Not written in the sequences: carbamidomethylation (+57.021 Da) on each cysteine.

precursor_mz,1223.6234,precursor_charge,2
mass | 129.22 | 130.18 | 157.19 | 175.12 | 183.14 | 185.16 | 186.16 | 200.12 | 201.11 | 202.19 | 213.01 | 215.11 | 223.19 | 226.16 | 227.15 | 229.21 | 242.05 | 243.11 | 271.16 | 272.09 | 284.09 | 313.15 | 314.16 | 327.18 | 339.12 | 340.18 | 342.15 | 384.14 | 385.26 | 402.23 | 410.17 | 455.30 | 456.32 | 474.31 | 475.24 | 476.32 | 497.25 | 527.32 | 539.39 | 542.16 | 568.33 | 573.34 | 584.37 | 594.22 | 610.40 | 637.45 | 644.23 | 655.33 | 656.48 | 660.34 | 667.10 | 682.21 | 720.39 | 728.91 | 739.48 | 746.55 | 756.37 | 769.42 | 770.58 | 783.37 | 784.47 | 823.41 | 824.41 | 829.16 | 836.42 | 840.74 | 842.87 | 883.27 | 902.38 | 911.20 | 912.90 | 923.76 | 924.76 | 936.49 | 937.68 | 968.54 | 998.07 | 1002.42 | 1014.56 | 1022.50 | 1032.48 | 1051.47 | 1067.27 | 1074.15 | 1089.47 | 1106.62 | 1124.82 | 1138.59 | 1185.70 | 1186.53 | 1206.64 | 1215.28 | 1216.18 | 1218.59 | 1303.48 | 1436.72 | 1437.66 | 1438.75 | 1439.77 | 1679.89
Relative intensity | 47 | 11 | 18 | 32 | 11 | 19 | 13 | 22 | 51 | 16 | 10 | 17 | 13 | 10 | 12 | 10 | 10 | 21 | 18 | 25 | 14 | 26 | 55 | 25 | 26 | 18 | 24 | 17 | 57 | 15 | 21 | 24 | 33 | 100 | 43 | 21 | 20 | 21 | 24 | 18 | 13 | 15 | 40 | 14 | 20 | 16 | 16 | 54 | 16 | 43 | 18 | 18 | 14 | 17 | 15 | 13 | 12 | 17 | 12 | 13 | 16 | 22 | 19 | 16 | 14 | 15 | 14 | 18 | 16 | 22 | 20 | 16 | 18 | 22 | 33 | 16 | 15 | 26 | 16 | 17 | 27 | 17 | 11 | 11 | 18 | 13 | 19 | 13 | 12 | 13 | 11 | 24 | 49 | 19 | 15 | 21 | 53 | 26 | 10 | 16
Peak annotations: 175.12 = y1, 474.31 = y4, 573.34 = y5, 660.34 = y6, 823.41 = y7, 936.49 = y8, 1051.47 = y9, 1138.59 = y10, 1436.72 = y13, 1067.27 = y20 2+, 201.11 = b2, 314.16 = b3, 385.26 = b4, 584.37 = b6, 655.33 = b7, 937.68 = b18 2+, 157.19 = y1-H2O, 456.32 = y4-H2O, 183.14 = b2-H2O, 475.24 = y4 isotope, 656.48 = b7 isotope
Sequences that fit:
* AELAQAALNKPSNSDIYSVPMAR	0.99
Elemental formula: C105H172N30O35S
Error: +0.0 ppm
Cleavages seen: 14 of 22
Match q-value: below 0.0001
From protein: L-lysine-epsilon aminotransferase (lat, I7FH82)
Measured neutral mass: 2445.232 Da
Residues whose order the peaks leave open: A1-E2, Q5-A6, L8-K10, P11-N13, P20-A22

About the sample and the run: Biological source: Mycolicibacterium smegmatis. Proteins were cut into peptides with trypsin. Mass spectrometer used: Orbitrap Fusion. Expect fragment mass errors of up to 0.5 m/z.